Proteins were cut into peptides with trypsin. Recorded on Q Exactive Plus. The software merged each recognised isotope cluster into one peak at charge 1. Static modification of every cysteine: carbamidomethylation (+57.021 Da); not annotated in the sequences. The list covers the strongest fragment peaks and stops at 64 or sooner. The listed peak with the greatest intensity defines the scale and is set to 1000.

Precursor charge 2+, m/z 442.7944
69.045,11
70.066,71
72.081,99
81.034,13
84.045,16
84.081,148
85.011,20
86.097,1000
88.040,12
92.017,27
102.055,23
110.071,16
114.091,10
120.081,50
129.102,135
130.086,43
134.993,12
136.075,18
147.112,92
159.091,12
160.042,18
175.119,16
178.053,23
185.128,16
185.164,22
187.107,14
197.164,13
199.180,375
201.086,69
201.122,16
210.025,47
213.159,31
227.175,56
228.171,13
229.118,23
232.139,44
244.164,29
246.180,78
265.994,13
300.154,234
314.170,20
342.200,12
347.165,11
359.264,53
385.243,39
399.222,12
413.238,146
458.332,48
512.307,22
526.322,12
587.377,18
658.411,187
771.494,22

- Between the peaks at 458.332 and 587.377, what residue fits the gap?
  Observed 129.045, residue mass 129.043, matched to glutamate (E).

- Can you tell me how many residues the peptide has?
  A total of 8 residues.

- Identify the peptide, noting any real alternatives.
  LIAEVLVK (0.99)

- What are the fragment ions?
  72.081 [imm(V)]; 84.045 [imm(E-H2O)]; 84.081 [imm(K-NH3)]; 86.097 [imm(L/I)]; 102.055 [imm(E)]; 129.102 [y1-H2O]; 130.086 [y1-NH3]; 147.112 [y1]; 185.128 [internal IA]; 185.164 [internal VL-CO]; 199.180 [a2]; 201.086 [internal AE]; 201.122 [internal EV-CO]; 213.159 [internal VL]; 227.175 [b2]; 228.171 [y2-H2O]; 229.118 [internal EV]; 246.180 [y2]; 300.154 [internal AEV]; 314.170 [internal IAE]; 342.200 [internal EVL]; 359.264 [y3]; 413.238 [internal IAEV]; 458.332 [y4]; 526.322 [b5]; 587.377 [y5]; 658.411 [y6]; 771.494 [y7]

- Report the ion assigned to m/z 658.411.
  m/z: 658.411 | Ion: y6 | Description: the last 6 residues (AEVLVK), charge 1+